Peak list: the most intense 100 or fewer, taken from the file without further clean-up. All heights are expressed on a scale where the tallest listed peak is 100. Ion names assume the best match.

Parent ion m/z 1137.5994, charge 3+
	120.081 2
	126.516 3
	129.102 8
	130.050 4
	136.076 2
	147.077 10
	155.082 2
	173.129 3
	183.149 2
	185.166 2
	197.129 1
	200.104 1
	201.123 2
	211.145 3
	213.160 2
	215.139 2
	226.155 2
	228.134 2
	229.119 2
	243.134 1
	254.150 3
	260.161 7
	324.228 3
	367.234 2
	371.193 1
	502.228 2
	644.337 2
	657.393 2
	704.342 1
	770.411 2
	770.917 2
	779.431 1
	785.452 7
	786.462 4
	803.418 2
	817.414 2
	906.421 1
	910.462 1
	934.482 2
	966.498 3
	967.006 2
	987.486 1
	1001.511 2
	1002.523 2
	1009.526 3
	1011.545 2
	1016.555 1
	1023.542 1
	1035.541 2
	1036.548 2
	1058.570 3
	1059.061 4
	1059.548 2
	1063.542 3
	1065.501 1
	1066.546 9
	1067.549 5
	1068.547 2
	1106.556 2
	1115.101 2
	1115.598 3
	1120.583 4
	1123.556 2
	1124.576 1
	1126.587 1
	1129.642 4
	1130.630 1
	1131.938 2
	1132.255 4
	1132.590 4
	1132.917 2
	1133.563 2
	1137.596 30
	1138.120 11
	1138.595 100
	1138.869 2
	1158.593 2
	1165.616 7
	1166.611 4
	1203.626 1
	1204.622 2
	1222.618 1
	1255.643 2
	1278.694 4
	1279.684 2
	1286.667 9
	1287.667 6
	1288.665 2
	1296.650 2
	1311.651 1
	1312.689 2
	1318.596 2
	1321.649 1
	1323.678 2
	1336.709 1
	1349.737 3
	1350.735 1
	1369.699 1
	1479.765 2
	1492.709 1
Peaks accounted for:
- 120.081: Imm-F
- 130.050: y1-17
- 136.076: Imm-Y
- 147.077: y1
- 155.082: b2-18
- 243.134: y2-17
- 254.150: int. PGV
- 260.161: y2
- 367.234: int. PGVI
- 371.193: y3-18
- 502.228: int. QPEF
- 657.393: b7
- 770.411: b16(2+)
- 770.917: b16(2+)+i
- 785.452: b8
- 786.462: b8+i
- 1011.545: b10
- 1120.583: b23-17(2+)
- 1137.596: parent(3+)
- 1286.667: b13
- 1287.667: b13+i
- 1288.665: b13+2i
Putative peptide: TAISGKVQPEFGAPGVISFTTPASYTTTLVELQ
Confidence in the match: 90%
Formula: C155H244N36O50
Calculated mass: 3409.7657 Da
Precursor error: +3.1 ppm
Protein: Flagellin (flaB1, Q6LWP3)
Location: 231-263
Protein's organism: Methanococcus maripaludis
Order not shown by the fragments: T1-V7, P9-E10, F11-A13, P14-V16, I17-E31

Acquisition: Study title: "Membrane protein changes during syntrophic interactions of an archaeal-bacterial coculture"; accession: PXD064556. The study covers Nitratidesulfovibrio vulgaris str. Hildenborough and Methanococcus maripaludis S2. Recorded for this sample: treatment: monoculture; material: whole cells; medium: CCMA medium, anaerobic, 37 °C; time: stationary phase. Proteolysis was carried out with trypsin. The instrument was Orbitrap Exploris 480, and the fragmentation method was HCD.